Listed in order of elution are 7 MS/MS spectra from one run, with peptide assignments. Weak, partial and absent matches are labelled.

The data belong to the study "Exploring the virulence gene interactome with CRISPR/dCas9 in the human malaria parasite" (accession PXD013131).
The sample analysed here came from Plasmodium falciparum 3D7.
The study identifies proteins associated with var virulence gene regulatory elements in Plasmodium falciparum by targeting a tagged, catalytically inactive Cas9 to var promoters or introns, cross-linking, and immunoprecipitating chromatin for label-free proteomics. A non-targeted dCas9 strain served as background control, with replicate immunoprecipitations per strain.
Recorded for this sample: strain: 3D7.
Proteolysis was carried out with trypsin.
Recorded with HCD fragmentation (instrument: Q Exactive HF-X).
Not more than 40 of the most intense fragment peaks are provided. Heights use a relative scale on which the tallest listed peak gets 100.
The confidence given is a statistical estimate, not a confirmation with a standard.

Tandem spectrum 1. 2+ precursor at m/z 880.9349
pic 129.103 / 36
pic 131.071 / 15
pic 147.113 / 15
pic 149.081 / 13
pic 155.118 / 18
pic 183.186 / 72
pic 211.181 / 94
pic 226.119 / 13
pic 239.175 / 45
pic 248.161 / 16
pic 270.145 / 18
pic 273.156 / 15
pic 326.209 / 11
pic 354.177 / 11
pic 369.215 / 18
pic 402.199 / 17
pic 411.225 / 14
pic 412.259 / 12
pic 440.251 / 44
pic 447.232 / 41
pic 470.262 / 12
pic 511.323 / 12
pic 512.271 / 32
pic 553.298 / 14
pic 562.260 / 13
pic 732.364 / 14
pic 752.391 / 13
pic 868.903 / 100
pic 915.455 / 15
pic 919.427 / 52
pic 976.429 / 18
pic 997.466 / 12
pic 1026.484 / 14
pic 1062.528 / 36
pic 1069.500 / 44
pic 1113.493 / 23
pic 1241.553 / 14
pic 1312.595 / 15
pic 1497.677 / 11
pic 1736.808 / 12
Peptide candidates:
#1 DKNNNIFYYNNLTK [probable]
Modified residues: none | Chemical formula: C79H117N21O25 | Precursor mass error: +1.3 ppm | Observed mass: 1759.855 Da
Annotation:
pic 129.103 / 36 <y1-H2O>
pic 131.071 / 15 <unassigned>
pic 147.113 / 15 <y1>
pic 149.081 / 13 <unassigned>
pic 155.118 / 18 <unassigned>
pic 183.186 / 72 <unassigned>
pic 211.181 / 94 <unassigned>
pic 226.119 / 13 <b2-H2O>
pic 239.175 / 45 <unassigned>
pic 248.161 / 16 <y2>
pic 270.145 / 18 <unassigned>
pic 273.156 / 15 <unassigned>
pic 326.209 / 11 <unassigned>
pic 354.177 / 11 <unassigned>
pic 369.215 / 18 <unassigned>
pic 402.199 / 17 <unassigned>
pic 411.225 / 14 <unassigned>
pic 412.259 / 12 <unassigned>
pic 440.251 / 44 <unassigned>
pic 447.232 / 41 <unassigned>
pic 470.262 / 12 <unassigned>
pic 511.323 / 12 <unassigned>
pic 512.271 / 32 <unassigned>
pic 553.298 / 14 <unassigned>
pic 562.260 / 13 <unassigned>
pic 732.364 / 14 <unassigned>
pic 752.391 / 13 <y6>
pic 868.903 / 100 <unassigned>
pic 915.455 / 15 <y7>
pic 919.427 / 52 <unassigned>
pic 976.429 / 18 <unassigned>
pic 997.466 / 12 <unassigned>
pic 1026.484 / 14 <unassigned>
pic 1062.528 / 36 <y8>
pic 1069.500 / 44 <unassigned>
pic 1113.493 / 23 <unassigned>
pic 1241.553 / 14 <unassigned>
pic 1312.595 / 15 <unassigned>
pic 1497.677 / 11 <unassigned>
pic 1736.808 / 12 <unassigned>

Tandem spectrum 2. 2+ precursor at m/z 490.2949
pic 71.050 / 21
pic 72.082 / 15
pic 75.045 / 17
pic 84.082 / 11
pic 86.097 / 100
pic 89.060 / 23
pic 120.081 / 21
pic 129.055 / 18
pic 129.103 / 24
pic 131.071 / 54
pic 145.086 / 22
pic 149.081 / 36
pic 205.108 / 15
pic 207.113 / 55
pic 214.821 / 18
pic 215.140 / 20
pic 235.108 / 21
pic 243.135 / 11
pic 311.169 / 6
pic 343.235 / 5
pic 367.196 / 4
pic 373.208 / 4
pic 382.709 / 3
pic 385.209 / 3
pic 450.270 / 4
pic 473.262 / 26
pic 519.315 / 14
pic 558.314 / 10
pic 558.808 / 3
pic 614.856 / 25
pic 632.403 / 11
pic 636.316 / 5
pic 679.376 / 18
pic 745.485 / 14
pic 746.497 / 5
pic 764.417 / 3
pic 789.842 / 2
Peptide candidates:
#1 SFLISTAIK [probable]
Modified residues: none | Chemical formula: C46H78N10O13 | Precursor mass error: +0.3 ppm | Observed mass: 978.575 Da
Annotation:
pic 71.050 / 21 <unassigned>
pic 72.082 / 15 <unassigned>
pic 75.045 / 17 <unassigned>
pic 84.082 / 11 <immonium K-NH3>
pic 86.097 / 100 <immonium L/I>
pic 89.060 / 23 <unassigned>
pic 120.081 / 21 <immonium F>
pic 129.055 / 18 <unassigned>
pic 129.103 / 24 <y1-H2O>
pic 131.071 / 54 <unassigned>
pic 145.086 / 22 <unassigned>
pic 149.081 / 36 <unassigned>
pic 205.108 / 15 <unassigned>
pic 207.113 / 55 <a2>
pic 214.821 / 18 <unassigned>
pic 215.140 / 20 <unassigned>
pic 235.108 / 21 <b2>
pic 243.135 / 11 <unassigned>
pic 311.169 / 6 <unassigned>
pic 343.235 / 5 <unassigned>
pic 367.196 / 4 <unassigned>
pic 373.208 / 4 <int. ISTA>
pic 382.709 / 3 <unassigned>
pic 385.209 / 3 <unassigned>
pic 450.270 / 4 <unassigned>
pic 473.262 / 26 <unassigned>
pic 519.315 / 14 <y5>
pic 558.314 / 10 <unassigned>
pic 558.808 / 3 <unassigned>
pic 614.856 / 25 <unassigned>
pic 632.403 / 11 <y6>
pic 636.316 / 5 <unassigned>
pic 679.376 / 18 <unassigned>
pic 745.485 / 14 <y7>
pic 746.497 / 5 <unassigned>
pic 764.417 / 3 <unassigned>
pic 789.842 / 2 <unassigned>

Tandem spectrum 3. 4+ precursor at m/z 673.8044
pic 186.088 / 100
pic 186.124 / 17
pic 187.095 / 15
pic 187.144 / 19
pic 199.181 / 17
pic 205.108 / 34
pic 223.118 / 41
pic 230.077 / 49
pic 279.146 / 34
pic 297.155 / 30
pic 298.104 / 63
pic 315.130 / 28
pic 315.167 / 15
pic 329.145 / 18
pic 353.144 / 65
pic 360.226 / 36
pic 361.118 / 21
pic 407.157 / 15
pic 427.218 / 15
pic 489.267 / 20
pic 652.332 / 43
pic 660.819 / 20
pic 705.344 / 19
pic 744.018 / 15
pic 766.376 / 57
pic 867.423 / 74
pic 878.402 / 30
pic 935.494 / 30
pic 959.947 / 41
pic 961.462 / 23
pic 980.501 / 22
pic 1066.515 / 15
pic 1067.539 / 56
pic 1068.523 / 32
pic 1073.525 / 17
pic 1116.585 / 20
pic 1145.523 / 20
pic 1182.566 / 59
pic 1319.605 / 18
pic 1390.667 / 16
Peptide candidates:
#1 ANEMDNVYHDIAHDSLTNYENVK [confident]
Modified residues: none | Chemical formula: C114H170N32O42S | Precursor mass error: +0.5 ppm | Observed mass: 2691.188 Da
Annotation:
pic 186.088 / 100 <b2>
pic 186.124 / 17 <unassigned>
pic 187.095 / 15 <unassigned>
pic 187.144 / 19 <unassigned>
pic 199.181 / 17 <unassigned>
pic 205.108 / 34 <unassigned>
pic 223.118 / 41 <unassigned>
pic 230.077 / 49 <int. DN>
pic 279.146 / 34 <unassigned>
pic 297.155 / 30 <unassigned>
pic 298.104 / 63 <b3-NH3>
pic 315.130 / 28 <b3>
pic 315.167 / 15 <unassigned>
pic 329.145 / 18 <int. DNV>
pic 353.144 / 65 <unassigned>
pic 360.226 / 36 <y3>
pic 361.118 / 21 <int. MDN>
pic 407.157 / 15 <int. NYE>
pic 427.218 / 15 <unassigned>
pic 489.267 / 20 <y4>
pic 652.332 / 43 <y5>
pic 660.819 / 20 <unassigned>
pic 705.344 / 19 <unassigned>
pic 744.018 / 15 <unassigned>
pic 766.376 / 57 <y6>
pic 867.423 / 74 <y7>
pic 878.402 / 30 <unassigned>
pic 935.494 / 30 <unassigned>
pic 959.947 / 41 <y16(2+)>
pic 961.462 / 23 <unassigned>
pic 980.501 / 22 <y8>
pic 1066.515 / 15 <y18(2+)>
pic 1067.539 / 56 <y9>
pic 1068.523 / 32 <unassigned>
pic 1073.525 / 17 <unassigned>
pic 1116.585 / 20 <unassigned>
pic 1145.523 / 20 <unassigned>
pic 1182.566 / 59 <y10>
pic 1319.605 / 18 <y11>
pic 1390.667 / 16 <y12>

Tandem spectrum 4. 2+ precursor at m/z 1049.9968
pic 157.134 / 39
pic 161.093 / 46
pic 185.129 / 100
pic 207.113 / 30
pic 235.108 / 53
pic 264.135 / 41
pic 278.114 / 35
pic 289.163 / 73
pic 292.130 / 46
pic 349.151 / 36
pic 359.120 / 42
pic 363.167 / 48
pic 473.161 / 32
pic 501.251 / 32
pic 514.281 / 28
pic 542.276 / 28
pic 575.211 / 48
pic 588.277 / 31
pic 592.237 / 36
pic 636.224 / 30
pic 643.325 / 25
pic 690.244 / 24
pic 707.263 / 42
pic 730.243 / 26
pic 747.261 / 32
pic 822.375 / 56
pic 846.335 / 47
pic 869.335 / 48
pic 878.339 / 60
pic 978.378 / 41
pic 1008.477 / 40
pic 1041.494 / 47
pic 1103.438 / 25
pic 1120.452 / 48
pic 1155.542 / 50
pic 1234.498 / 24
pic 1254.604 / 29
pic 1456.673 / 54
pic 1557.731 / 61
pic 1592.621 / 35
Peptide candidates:
#1 SFIGHTSDVFSVSFSPDNR [confident]
Modified residues: none | Chemical formula: C93H135N25O31 | Precursor mass error: +1.6 ppm | Observed mass: 2097.979 Da
Annotation:
pic 157.134 / 39 <unassigned>
pic 161.093 / 46 <unassigned>
pic 185.129 / 100 <unassigned>
pic 207.113 / 30 <a2>
pic 235.108 / 53 <b2>
pic 264.135 / 41 <unassigned>
pic 278.114 / 35 <unassigned>
pic 289.163 / 73 <y2>
pic 292.130 / 46 <unassigned>
pic 349.151 / 36 <unassigned>
pic 359.120 / 42 <unassigned>
pic 363.167 / 48 <unassigned>
pic 473.161 / 32 <unassigned>
pic 501.251 / 32 <y4>
pic 514.281 / 28 <a5>
pic 542.276 / 28 <b5>
pic 575.211 / 48 <unassigned>
pic 588.277 / 31 <y5>
pic 592.237 / 36 <unassigned>
pic 636.224 / 30 <unassigned>
pic 643.325 / 25 <b6>
pic 690.244 / 24 <unassigned>
pic 707.263 / 42 <unassigned>
pic 730.243 / 26 <unassigned>
pic 747.261 / 32 <unassigned>
pic 822.375 / 56 <y7>
pic 846.335 / 47 <unassigned>
pic 869.335 / 48 <unassigned>
pic 878.339 / 60 <unassigned>
pic 978.378 / 41 <unassigned>
pic 1008.477 / 40 <y9>
pic 1041.494 / 47 <precursor-NH3(2+)>
pic 1103.438 / 25 <unassigned>
pic 1120.452 / 48 <unassigned>
pic 1155.542 / 50 <y10>
pic 1234.498 / 24 <unassigned>
pic 1254.604 / 29 <y11>
pic 1456.673 / 54 <y13>
pic 1557.731 / 61 <y14>
pic 1592.621 / 35 <unassigned>

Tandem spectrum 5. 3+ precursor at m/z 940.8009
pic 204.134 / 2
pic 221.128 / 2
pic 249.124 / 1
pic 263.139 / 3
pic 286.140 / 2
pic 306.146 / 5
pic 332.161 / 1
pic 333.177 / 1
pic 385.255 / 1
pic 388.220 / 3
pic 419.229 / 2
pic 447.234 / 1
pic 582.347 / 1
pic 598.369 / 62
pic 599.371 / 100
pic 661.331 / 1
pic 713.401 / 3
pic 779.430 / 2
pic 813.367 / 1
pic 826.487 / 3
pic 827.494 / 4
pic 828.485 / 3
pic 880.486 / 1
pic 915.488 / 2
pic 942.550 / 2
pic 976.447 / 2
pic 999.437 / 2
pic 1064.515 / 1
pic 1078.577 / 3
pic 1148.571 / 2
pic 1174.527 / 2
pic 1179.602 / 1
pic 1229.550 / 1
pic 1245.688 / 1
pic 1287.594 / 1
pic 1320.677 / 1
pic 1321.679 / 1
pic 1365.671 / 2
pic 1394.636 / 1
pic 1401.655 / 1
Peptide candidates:
#1 VYFDPAHESGAINVNEIKENIFEGK [probable]
Modified residues: none | Chemical formula: C127H190N32O41 | Precursor mass error: +1.5 ppm | Observed mass: 2819.381 Da
Annotation:
pic 204.134 / 2 <y2>
pic 221.128 / 2 <unassigned>
pic 249.124 / 1 <unassigned>
pic 263.139 / 3 <b2>
pic 286.140 / 2 <unassigned>
pic 306.146 / 5 <unassigned>
pic 332.161 / 1 <unassigned>
pic 333.177 / 1 <y3>
pic 385.255 / 1 <unassigned>
pic 388.220 / 3 <unassigned>
pic 419.229 / 2 <unassigned>
pic 447.234 / 1 <unassigned>
pic 582.347 / 1 <unassigned>
pic 598.369 / 62 <unassigned>
pic 599.371 / 100 <unassigned>
pic 661.331 / 1 <unassigned>
pic 713.401 / 3 <unassigned>
pic 779.430 / 2 <unassigned>
pic 813.367 / 1 <unassigned>
pic 826.487 / 3 <unassigned>
pic 827.494 / 4 <unassigned>
pic 828.485 / 3 <unassigned>
pic 880.486 / 1 <unassigned>
pic 915.488 / 2 <unassigned>
pic 942.550 / 2 <unassigned>
pic 976.447 / 2 <unassigned>
pic 999.437 / 2 <unassigned>
pic 1064.515 / 1 <unassigned>
pic 1078.577 / 3 <unassigned>
pic 1148.571 / 2 <y21(2+)>
pic 1174.527 / 2 <b11>
pic 1179.602 / 1 <unassigned>
pic 1229.550 / 1 <unassigned>
pic 1245.688 / 1 <unassigned>
pic 1287.594 / 1 <b12>
pic 1320.677 / 1 <y11>
pic 1321.679 / 1 <y11 isotope>
pic 1365.671 / 2 <unassigned>
pic 1394.636 / 1 <unassigned>
pic 1401.655 / 1 <b13>

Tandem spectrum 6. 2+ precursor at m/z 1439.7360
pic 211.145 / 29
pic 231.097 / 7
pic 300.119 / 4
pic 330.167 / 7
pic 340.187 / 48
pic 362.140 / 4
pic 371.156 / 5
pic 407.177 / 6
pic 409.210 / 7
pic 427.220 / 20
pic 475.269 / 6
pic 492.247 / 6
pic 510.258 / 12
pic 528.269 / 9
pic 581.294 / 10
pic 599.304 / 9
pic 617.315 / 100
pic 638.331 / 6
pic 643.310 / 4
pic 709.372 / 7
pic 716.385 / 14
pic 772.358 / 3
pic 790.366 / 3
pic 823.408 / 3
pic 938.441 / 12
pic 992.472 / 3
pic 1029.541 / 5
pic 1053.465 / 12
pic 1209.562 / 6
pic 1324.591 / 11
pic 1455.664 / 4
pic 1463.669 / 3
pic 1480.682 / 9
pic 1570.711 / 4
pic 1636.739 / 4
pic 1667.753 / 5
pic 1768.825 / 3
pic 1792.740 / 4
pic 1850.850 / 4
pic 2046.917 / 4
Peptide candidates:
#1 TINEGQTILVVFNEGYAPDGVWLGGTK [possible]
Observed mass: 2877.457 Da
Annotation:
pic 211.145 / 29 <unassigned>
pic 231.097 / 7 <unassigned>
pic 300.119 / 4 <unassigned>
pic 330.167 / 7 <unassigned>
pic 340.187 / 48 <unassigned>
pic 362.140 / 4 <unassigned>
pic 371.156 / 5 <unassigned>
pic 407.177 / 6 <unassigned>
pic 409.210 / 7 <unassigned>
pic 427.220 / 20 <unassigned>
pic 475.269 / 6 <unassigned>
pic 492.247 / 6 <unassigned>
pic 510.258 / 12 <unassigned>
pic 528.269 / 9 <unassigned>
pic 581.294 / 10 <unassigned>
pic 599.304 / 9 <unassigned>
pic 617.315 / 100 <unassigned>
pic 638.331 / 6 <unassigned>
pic 643.310 / 4 <b6>
pic 709.372 / 7 <unassigned>
pic 716.385 / 14 <unassigned>
pic 772.358 / 3 <unassigned>
pic 790.366 / 3 <unassigned>
pic 823.408 / 3 <unassigned>
pic 938.441 / 12 <unassigned>
pic 992.472 / 3 <unassigned>
pic 1029.541 / 5 <y10>
pic 1053.465 / 12 <unassigned>
pic 1209.562 / 6 <unassigned>
pic 1324.591 / 11 <unassigned>
pic 1455.664 / 4 <unassigned>
pic 1463.669 / 3 <unassigned>
pic 1480.682 / 9 <unassigned>
pic 1570.711 / 4 <unassigned>
pic 1636.739 / 4 <unassigned>
pic 1667.753 / 5 <unassigned>
pic 1768.825 / 3 <unassigned>
pic 1792.740 / 4 <unassigned>
pic 1850.850 / 4 <unassigned>
pic 2046.917 / 4 <unassigned>

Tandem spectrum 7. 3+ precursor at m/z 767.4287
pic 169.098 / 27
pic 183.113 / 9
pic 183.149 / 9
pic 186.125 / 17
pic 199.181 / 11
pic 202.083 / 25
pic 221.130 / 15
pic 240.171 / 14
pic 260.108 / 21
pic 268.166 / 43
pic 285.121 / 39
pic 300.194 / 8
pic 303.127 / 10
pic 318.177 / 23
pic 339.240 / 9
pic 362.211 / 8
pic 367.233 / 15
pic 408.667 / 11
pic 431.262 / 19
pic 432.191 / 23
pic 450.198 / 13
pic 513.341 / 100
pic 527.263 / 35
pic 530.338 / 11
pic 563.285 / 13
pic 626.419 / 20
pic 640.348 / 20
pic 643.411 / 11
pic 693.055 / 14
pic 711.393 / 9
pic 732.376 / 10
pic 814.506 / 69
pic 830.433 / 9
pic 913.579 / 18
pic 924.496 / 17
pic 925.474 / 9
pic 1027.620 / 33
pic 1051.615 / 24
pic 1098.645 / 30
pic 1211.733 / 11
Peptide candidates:
#1 NSTFLPAVMQIANVSTLPGIVK [confident]
Modified residues: none | Chemical formula: C104H174N26O30S | Precursor mass error: +1.4 ppm | Observed mass: 2299.264 Da
Annotation:
pic 169.098 / 27 <int. PA>
pic 183.113 / 9 <unassigned>
pic 183.149 / 9 <unassigned>
pic 186.125 / 17 <unassigned>
pic 199.181 / 11 <unassigned>
pic 202.083 / 25 <b2>
pic 221.130 / 15 <unassigned>
pic 240.171 / 14 <unassigned>
pic 260.108 / 21 <int. MQ>
pic 268.166 / 43 <int. PAV>
pic 285.121 / 39 <b3-H2O>
pic 300.194 / 8 <unassigned>
pic 303.127 / 10 <b3>
pic 318.177 / 23 <unassigned>
pic 339.240 / 9 <unassigned>
pic 362.211 / 8 <int. TFL>
pic 367.233 / 15 <int. PGIV>
pic 408.667 / 11 <unassigned>
pic 431.262 / 19 <unassigned>
pic 432.191 / 23 <b4-H2O>
pic 450.198 / 13 <b4>
pic 513.341 / 100 <y5>
pic 527.263 / 35 <int. PAVMQ>
pic 530.338 / 11 <unassigned>
pic 563.285 / 13 <b5>
pic 626.419 / 20 <y6>
pic 640.348 / 20 <int. PAVMQI>
pic 643.411 / 11 <unassigned>
pic 693.055 / 14 <unassigned>
pic 711.393 / 9 <unassigned>
pic 732.376 / 10 <unassigned>
pic 814.506 / 69 <y8>
pic 830.433 / 9 <b8>
pic 913.579 / 18 <y9>
pic 924.496 / 17 <unassigned>
pic 925.474 / 9 <unassigned>
pic 1027.620 / 33 <y10>
pic 1051.615 / 24 <unassigned>
pic 1098.645 / 30 <y11>
pic 1211.733 / 11 <y12>